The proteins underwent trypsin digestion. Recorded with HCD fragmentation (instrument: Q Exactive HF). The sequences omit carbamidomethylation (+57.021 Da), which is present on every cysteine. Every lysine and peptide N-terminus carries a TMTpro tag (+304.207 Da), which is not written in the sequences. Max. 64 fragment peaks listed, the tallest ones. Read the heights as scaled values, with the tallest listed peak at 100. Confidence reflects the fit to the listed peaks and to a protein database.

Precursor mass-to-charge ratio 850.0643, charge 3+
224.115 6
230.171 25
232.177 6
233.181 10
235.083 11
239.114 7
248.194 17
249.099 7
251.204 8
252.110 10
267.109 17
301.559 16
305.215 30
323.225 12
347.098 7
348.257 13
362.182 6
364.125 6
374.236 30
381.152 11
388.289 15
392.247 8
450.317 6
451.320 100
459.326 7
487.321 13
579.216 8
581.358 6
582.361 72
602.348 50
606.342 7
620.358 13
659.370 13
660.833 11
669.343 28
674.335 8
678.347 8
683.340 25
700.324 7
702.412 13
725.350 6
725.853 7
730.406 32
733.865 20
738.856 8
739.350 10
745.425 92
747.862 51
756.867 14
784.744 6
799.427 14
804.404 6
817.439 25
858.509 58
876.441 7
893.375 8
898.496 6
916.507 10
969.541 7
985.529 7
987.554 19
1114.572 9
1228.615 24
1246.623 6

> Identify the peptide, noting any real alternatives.
1. S(ph)LDGASVS(ph)ENHEIYMK	almost certain, 98%

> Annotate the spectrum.
ion	m/z
y1	451.320
y3	745.425
y2	582.361
y4	858.509
b3-H3PO4	602.348
b5-H3PO4	730.406
whole tag	305.215
b6-H3PO4	817.439
y5	987.554
internal HE	267.109
b4-H3PO4	659.370
b2-H3PO4	487.321
internal ENH	381.152
b7-H3PO4	916.507
internal NH	252.110
b13-H2O^2	893.375
internal HE-H2O	249.099
internal HE-CO	239.114
b3	700.324
y5-H2O	969.541
internal NH-CO	224.115